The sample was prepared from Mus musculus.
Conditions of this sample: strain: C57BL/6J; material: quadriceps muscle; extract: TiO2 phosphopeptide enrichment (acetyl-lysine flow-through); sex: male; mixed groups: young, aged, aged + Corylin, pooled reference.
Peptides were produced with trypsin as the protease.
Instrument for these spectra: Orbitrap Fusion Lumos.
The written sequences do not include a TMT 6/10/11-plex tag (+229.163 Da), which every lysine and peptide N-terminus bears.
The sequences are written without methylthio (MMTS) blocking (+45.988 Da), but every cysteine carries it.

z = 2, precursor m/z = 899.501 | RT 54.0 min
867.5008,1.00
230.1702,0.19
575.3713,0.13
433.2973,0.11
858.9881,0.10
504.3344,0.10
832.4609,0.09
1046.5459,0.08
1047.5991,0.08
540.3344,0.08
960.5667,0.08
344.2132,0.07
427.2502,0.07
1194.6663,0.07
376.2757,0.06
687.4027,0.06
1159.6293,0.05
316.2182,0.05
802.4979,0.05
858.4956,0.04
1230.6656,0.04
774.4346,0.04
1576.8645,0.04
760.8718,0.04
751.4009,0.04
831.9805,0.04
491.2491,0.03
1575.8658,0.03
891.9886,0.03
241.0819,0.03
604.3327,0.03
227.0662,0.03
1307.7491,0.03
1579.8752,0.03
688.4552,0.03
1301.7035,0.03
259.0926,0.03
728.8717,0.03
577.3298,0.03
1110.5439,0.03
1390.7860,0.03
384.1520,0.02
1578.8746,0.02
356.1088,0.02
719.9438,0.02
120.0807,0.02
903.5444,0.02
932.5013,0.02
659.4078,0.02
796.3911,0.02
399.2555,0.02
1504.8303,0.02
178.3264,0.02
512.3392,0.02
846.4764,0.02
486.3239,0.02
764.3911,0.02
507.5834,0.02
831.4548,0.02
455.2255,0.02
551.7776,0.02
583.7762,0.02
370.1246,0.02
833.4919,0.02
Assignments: y1 (376.2757); y2 (433.2973); y3 (504.3344); y4 (575.3713); y5 (688.4552); y6 (802.4979); y7 (903.5444); y8 (960.5667); y9 (1047.5991); y10 (1194.6663); y11 (1307.7491); b1 (344.2132); b2 (491.2491); b3 (604.3327); b4 (751.4009); b8 (1110.5439); y3-H2O (486.3239); y12-CH4SO (1390.7860); b2-CH4SO (427.2502); b3-CH4SO (540.3344); b4-CH4SO (687.4027); b5-CH4SO (774.4346); b6-CH4SO (831.4548); b7-CH4SO (932.5013); b8-CH4SO (1046.5459); b9-CH4SO (1159.6293); b10-CH4SO (1230.6656); b11-CH4SO (1301.7035); a1 (316.2182); precursor-CH4SO++ (867.5008); Imm-F (120.0807); cleaved tag (230.1702)
Possible sequences: {"NM(ox)LFSGTNIAAGK": "99%"}
Modifications: oxidation on M2; Calculated mass: 1796.9861 Da; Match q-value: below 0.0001; Neutral mass: 1796.987 Da